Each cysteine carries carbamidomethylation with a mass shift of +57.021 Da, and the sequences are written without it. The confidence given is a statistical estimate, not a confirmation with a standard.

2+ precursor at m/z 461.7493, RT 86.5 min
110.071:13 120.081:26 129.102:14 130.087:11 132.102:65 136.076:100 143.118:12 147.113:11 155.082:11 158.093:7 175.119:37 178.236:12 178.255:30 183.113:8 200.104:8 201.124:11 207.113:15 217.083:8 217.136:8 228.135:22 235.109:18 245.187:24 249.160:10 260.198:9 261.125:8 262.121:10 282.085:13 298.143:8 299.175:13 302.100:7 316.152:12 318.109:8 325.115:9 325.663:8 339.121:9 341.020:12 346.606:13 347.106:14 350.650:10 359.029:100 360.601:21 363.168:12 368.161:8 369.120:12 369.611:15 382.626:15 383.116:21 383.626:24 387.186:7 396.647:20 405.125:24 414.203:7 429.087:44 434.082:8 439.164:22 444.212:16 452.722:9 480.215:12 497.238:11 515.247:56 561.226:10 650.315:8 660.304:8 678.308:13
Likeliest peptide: TDVQAYIL
ID confidence: firm
PTMs: none | Elemental formula: C42H67N9O14 | Mass error: +3.6 ppm | Intensity explained: 31% | Bond coverage: 6 of 7 | Observed mass: 921.484 Da | Order taken from the database: T1-D2
Labelled peaks: 132.10 is y1+ +L, 245.19 is y2+ +I, 217.08 is b2+ +TD, 316.15 is b3+ +V, 444.21 is b4+ +Q, 515.25 is b5+ +A, 678.31 is b6+ +Y, 298.14 is b3-H2O+, 497.24 is b5-H2O+, 660.30 is b6-H2O+, 650.32 is a6+, 299.18 is internal VQA, 363.17 is internal QAY, 414.20 is internal DVQA, 136.08 is immonium Y

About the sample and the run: The material is from Moorella thermoacetica ATCC 39073. Sample details: strain: ATCC 39073. Enzyme: trypsin. Fragment spectra were generated by HCD and measured on Orbitrap Fusion Lumos.